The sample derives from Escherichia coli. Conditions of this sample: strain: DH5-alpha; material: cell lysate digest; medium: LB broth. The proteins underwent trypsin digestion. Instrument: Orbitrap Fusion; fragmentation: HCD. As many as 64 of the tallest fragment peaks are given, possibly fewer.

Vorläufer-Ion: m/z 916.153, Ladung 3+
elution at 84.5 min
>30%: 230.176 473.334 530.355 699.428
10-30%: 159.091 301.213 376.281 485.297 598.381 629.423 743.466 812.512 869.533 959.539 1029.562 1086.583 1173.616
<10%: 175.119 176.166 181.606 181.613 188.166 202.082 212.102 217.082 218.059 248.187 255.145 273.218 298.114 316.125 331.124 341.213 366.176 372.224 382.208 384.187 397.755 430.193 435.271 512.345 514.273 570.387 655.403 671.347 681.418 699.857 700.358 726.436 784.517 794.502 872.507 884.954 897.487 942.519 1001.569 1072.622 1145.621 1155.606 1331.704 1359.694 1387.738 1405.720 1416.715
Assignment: [+229.1629]-APSLTLGC[+57.0215]GSWGGNSISENVGPK[+229.1629]
Match probability: 99%
Modified residues: a TMT 6/10/11-plex tag on the N-terminus, carbamidomethylation on C8 and a TMT 6/10/11-plex tag on K23
Calculated mass: 2745.4162 Da
Bond coverage: 19 of 22
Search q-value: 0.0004
Protein: Bifunctional aldehyde-alcohol dehydrogenase AdhE (adhE, P0A9Q8)
Position in protein: 414-436
Taxon: Escherichia coli
Neutral mass: 2745.437 Da
Order not fixed by the main ion series: P2-S3, G13-S15
Annotated peaks:
  530.355 y3
  473.334 y2
  699.428 b5
  376.281 y1
  959.539 y7
  159.091 immonium W
  301.213 b1
  812.512 b6
  598.381 b4
  1173.616 b10
  869.533 b7
  629.423 y4
  743.466 y5
  1029.562 b8
  1086.583 b9
  485.297 b3
  1155.606 b10-H2O
  681.418 b5-H2O
  1001.569 a8
  570.387 a4
  872.507 y6
  1145.621 a10
  794.502 b6-H2O
  1072.622 y8
  430.193 SENV internal
  1416.715 b12
  316.125 GGNS internal
  1331.704 a11
  784.517 a6
  1387.738 y12
  1359.694 b11
  331.124 SEN internal
  942.519 y7-NH3
  512.345 y3-H2O
  218.059 GC[+57.0215] internal
  202.082 NS internal
  726.436 y5-NH3
  217.082 SE internal